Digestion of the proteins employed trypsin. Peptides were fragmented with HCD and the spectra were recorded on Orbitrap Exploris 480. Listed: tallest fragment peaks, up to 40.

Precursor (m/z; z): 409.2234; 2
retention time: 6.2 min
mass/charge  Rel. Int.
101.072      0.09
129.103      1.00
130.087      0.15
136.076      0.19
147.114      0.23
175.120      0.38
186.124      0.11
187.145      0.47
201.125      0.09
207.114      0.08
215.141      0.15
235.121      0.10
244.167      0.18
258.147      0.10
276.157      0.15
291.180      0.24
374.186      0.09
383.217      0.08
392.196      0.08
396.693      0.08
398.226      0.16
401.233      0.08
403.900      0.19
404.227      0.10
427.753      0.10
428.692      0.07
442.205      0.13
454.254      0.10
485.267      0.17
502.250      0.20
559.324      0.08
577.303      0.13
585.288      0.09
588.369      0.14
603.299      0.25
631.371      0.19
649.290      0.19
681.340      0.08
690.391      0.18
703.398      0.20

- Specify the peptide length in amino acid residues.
  A total of 7 residues.

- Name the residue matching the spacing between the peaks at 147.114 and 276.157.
  The interval measures 129.043 and matches glutamate (E), residue mass 129.043.

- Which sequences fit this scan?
  TLTPEEK (95%)

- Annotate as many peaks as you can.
  147.114  y1
276.157  y2
502.250  y4
603.299  y5
215.141  b2
129.103  y1-H2O
130.087  y1-NH3
258.147  y2-H2O
585.288  y5-H2O
187.145  a2

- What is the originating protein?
  asparagine synthase (glutamine-hydrolyzing) (DEACI_2460, A0A8S0WZ31), residues 450 to 456.